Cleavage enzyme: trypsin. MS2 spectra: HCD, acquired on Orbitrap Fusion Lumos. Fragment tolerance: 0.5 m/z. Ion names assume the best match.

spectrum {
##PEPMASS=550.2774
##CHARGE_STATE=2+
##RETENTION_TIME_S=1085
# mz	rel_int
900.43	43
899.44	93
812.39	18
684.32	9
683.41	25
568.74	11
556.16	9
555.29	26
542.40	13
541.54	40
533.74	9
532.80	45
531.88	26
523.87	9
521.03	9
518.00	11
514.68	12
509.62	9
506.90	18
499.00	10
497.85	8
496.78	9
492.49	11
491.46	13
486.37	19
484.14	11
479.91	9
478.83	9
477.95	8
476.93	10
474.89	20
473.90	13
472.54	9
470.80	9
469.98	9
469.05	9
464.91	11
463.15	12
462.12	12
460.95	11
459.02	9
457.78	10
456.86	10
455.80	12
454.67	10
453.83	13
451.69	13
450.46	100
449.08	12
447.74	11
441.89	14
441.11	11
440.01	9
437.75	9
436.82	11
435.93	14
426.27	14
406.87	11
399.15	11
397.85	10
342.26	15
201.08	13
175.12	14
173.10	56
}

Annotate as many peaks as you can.
173.10 is a2; 175.12 is y1; 201.08 is b2; 342.26 is y5²⁺; 399.15 is b4-H2O; 406.87 is y6²⁺; 426.27 is y3; 450.46 is y7²⁺; 506.90 is y8²⁺; 541.54 is parent-H2O²⁺; 555.29 is y4; 556.16 is y4 M+1; 683.41 is y5; 684.32 is y5 M+1; 812.39 is y6; 899.44 is y7; 900.43 is y7 M+1

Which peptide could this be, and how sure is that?
SISEKENHR
Reliability: confident, 99%

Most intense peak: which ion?
The ion y7²⁺ gives the peak at m/z 450.46; it corresponds to the last 7 residues (SEKENHR), charge 2+.